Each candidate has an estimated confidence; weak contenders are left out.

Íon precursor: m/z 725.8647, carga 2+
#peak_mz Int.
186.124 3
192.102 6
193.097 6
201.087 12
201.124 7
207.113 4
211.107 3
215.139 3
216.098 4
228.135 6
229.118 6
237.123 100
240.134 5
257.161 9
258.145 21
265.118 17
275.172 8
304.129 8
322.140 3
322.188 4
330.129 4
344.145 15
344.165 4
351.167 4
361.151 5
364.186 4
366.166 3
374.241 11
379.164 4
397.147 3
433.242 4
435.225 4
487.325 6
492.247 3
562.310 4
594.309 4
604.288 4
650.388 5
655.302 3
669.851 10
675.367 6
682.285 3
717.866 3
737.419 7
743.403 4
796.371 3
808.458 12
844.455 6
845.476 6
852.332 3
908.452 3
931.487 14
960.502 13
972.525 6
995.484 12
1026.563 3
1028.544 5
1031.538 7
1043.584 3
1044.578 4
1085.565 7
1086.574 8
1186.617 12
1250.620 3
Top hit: TYTGGYASYLVQK
Assignment confidence: 0.99
Competing matches: none
Precursor mass error: +0.6 ppm; Backbone bonds with an ion: 9 of 12; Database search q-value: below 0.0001; Neutral mass: 1449.715 Da
Peak identities:
216.098  int(TGG)
228.135  int(VQ)
237.123  a2
257.161  y2-H2O
258.145  y2-NH3
265.118  b2
275.172  y2
304.129  int(YTG-H2O)
322.140  int(YTG)
364.186  int(SYL)
366.166  b3
374.241  y3
379.164  int(YTGG)
435.225  int(ASYL)
487.325  y4
650.388  y5
737.419  y6
808.458  y7
1028.544  y9
1085.565  y10
1086.574  y10 M+1
1186.617  y11

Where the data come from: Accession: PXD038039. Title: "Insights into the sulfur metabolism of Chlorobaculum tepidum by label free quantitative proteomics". The sample comes from Chlorobaculum tepidum TLS. Sample conditions: material: whole cell lysate; time: 40 hours post incubation. Enzyme used for proteolysis: trypsin. How were the ions fragmented? By HCD.